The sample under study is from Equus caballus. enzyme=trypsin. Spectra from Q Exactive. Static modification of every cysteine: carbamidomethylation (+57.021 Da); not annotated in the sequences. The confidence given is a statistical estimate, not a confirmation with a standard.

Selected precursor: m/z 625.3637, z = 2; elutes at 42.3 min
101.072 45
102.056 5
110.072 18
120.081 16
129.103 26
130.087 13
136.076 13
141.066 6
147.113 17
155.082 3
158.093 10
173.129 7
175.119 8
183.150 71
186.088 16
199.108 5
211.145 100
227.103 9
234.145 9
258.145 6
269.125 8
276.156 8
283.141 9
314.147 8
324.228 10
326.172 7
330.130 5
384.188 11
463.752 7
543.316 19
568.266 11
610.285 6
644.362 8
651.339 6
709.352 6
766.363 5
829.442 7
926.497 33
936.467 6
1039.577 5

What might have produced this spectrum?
{"PLLPGQTPEVAK": "99%"}

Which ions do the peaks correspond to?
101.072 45 imm Q
102.056 5 imm E
110.072 18 ?
120.081 16 ?
129.103 26 y1-H2O
130.087 13 y1-NH3
136.076 13 ?
141.066 6 ?
147.113 17 y1
155.082 3 int PG
158.093 10 int GQ-CO
173.129 7 ?
175.119 8 ?
183.150 71 a2
186.088 16 int GQ
199.108 5 int TP
211.145 100 b2
227.103 9 int PE
234.145 9 ?
258.145 6 ?
269.125 8 ?
276.156 8 ?
283.141 9 int PGQ
314.147 8 ?
324.228 10 b3
326.172 7 int PEV
330.130 5 ?
384.188 11 int PGQT
463.752 7 y9++
543.316 19 y5
568.266 11 ?
610.285 6 int PGQTPE
644.362 8 y6
651.339 6 ?
709.352 6 ?
766.363 5 ?
829.442 7 y8
926.497 33 y9
936.467 6 ?
1039.577 5 y10

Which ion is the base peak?
The ion at m/z 211.145 is b2, corresponding to the first 2 residues (PL), charge 1+.

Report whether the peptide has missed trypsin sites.
There are none.